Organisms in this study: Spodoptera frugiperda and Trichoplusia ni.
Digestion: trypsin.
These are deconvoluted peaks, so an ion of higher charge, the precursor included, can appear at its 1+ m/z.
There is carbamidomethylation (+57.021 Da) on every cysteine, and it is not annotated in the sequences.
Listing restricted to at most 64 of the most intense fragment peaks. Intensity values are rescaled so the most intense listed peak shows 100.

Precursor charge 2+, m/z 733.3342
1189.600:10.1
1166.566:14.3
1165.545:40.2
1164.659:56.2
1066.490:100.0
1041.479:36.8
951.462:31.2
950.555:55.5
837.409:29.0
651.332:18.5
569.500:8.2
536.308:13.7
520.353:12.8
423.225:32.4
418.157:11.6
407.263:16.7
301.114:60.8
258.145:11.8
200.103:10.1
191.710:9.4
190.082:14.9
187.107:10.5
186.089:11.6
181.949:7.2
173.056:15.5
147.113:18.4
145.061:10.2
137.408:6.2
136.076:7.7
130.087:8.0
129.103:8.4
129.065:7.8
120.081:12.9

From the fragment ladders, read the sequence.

The precursor, m/z 733.3342 with charge state 2+, has neutral mass 1464.654 Da.

y ions, from the C-terminus, starting at water plus a proton (19.018):
y1 147.113: +128.095 = K
y3 423.225: +276.112 = a gap (could be E + F, in either order)
y4 536.308: +113.083 = L/I
y5 651.332: +115.024 = D
y6 837.409: +186.077 = W
y7 951.462: +114.053 = N
y8 1066.490: +115.028 = D
y9 1165.545: +99.055 = V
How far from the last y ion to MH+? 300.12 = a gap (could be H + Y, or N + W, in either order)

b series, N-terminal residue first, counted from a proton (1.007):
b2 173.056: +172.049 = a gap (could be D + G, in either order)
b3 301.114: +128.058 = Q

From these steps alone: {172.049}QVDNWDL{276.112}K. Each L may be isoleucine.

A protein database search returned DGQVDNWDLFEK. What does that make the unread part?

- DG: calculated 172.048, observed 172.049
- FE: calculated 276.111, observed 276.112
The peptide's calculated mass is 1464.652 Da.

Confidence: near certain, 99%
Interpreted peaks:
m/z 120.08: immonium F
m/z 129.10: y1-H2O
m/z 130.09: y1-NH3
m/z 145.06: a2
m/z 147.11: y1
m/z 173.06: b2
m/z 186.09: internal GQ
m/z 258.15: y2-H2O
m/z 301.11: b3
m/z 423.23: y3
m/z 536.31: y4
m/z 651.33: y5
m/z 837.41: y6
m/z 951.46: y7
m/z 1066.49: y8
m/z 1165.55: y9